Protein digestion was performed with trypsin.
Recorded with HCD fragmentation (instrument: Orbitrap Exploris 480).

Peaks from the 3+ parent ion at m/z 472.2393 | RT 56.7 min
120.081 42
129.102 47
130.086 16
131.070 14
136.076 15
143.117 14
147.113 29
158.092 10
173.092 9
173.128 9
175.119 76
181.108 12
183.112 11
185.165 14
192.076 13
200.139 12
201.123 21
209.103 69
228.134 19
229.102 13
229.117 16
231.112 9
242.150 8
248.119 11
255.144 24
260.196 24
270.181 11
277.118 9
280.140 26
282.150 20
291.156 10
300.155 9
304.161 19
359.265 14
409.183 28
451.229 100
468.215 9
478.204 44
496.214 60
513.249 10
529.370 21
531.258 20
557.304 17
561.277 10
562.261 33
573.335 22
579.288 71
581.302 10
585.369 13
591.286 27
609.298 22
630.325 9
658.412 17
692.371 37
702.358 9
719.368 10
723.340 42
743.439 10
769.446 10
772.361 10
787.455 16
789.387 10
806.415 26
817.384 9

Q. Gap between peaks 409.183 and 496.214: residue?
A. Observed difference: 87.031. Matching residue: serine (S). Residue mass: 87.032.

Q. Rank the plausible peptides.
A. {"AHAESINLQFER": "99%"}

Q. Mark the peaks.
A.
y1 175.119
y2 304.161
y3 451.229
y4 579.288
y5 692.371
y6 806.415
b2 209.103
b3 280.140
b4 409.183
b5 496.214
b6 609.298
b7 723.340
y1-NH3 158.092
y4-H2O 561.277
y4-NH3 562.261
y6-NH3 789.387
b5-H2O 478.204
b6-H2O 591.286
a2 181.108
a6 581.302
internal-SI-CO 173.128
internal-SI-H2O 183.112
internal-IN-CO 200.139
internal-SI 201.123
internal-IN 228.134
internal-LQ 242.150
internal-FE 277.118
immonium F 120.081
Looks chimeric with: SSKPMVEEGLVIK, 3+, precursor 472.93. Ions: y1 147.113, y2 260.196, y3 359.265, y5 529.370, b5 531.258, b6 630.325, y6 658.412, y7 787.455